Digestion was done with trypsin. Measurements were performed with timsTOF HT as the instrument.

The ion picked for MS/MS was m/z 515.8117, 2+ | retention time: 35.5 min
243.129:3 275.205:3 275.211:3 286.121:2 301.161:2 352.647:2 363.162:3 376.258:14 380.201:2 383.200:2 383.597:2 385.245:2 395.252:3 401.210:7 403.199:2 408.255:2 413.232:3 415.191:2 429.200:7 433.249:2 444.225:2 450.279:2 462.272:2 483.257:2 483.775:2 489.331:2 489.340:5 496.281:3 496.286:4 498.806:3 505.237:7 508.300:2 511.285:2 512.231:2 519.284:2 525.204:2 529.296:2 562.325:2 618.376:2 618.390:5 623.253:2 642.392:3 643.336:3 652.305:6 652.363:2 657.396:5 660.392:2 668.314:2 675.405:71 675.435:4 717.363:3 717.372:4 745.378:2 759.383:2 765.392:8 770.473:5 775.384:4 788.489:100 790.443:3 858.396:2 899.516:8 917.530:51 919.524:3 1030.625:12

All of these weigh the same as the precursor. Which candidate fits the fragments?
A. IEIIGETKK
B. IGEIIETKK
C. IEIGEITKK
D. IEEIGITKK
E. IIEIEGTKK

Option C: IEIGEITKK. Count the b and y ions that match: 7 for A, 5 for B, 9 for C, 6 for D and 5 for E.

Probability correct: 0.99
Fragment assignments: 788.489 is y7; 675.405 is y6; 917.530 is y8; 376.258 is y3; 899.516 is y8-H2O; 429.200 is EIGE internal; 489.340 is y4; 770.473 is y7-H2O; 657.396 is y6-H2O; 275.205 is y2; 413.232 is b4; 243.129 is b2; 385.245 is a4; 618.376 is y5